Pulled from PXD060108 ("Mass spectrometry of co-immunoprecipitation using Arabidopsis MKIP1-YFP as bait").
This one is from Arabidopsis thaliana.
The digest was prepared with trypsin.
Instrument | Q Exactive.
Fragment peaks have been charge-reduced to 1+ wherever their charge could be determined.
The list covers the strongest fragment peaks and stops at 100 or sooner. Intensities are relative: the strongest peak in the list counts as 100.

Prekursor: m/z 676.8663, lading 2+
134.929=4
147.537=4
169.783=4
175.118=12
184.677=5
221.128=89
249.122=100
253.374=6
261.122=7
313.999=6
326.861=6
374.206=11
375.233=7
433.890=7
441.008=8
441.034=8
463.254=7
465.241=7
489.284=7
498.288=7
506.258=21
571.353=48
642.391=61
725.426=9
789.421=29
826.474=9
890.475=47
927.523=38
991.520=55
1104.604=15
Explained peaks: 175.12 (y1), 221.13 (a2), 249.12 (b2), 375.23 (y3), 463.25 (b4), 571.35 (y5), 642.39 (y6), 725.43 (y7-CH4SO), 789.42 (y7), 826.47 (y8-CH4SO), 890.48 (y8), 927.52 (y9-CH4SO), 991.52 (y9), 1104.60 (y10)
Candidate: TFLTTM[+15.9949]APVISR, probability 0.99
Mods: oxidation on M6; Chemical formula: C60H101N15O18S; Monoisotopic mass: 1351.7170 Da; Error: +0.8 ppm; Matched intensity: 82%; Measured neutral mass: 1351.718 Da; Residues whose order the peaks leave open: T1-F2, P8-V9, I10-S11